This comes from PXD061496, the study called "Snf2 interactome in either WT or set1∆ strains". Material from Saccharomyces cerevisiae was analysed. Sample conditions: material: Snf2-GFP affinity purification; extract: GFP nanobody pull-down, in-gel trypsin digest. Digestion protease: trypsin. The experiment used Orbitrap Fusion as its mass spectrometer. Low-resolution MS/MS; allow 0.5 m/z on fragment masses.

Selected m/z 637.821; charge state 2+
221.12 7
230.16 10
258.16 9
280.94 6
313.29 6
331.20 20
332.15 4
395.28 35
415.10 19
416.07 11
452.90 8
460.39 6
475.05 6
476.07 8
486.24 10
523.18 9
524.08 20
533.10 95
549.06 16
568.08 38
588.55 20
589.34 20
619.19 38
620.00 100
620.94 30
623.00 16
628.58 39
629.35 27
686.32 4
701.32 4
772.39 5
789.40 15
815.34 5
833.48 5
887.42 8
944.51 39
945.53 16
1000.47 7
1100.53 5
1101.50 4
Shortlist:
#1 (cam)-SLLDAEEERR (prob. 70%)
Explained peaks: 230.16: a2, 258.16: b2, 313.29: y2-H2O, 331.20: y2, 395.28: y6++, 452.90: y7++, 460.39: y3, 486.24: b4, 589.34: y4, 628.58: precursor-H2O++, 686.32: b6, 701.32: y5-NH3, 772.39: y6-NH3, 789.40: y6, 815.34: b7, 887.42: y7-NH3, 944.51: b8, 945.53: b8 isotope, 1000.47: y8-NH3, 1100.53: b9, 1101.50: b9 isotope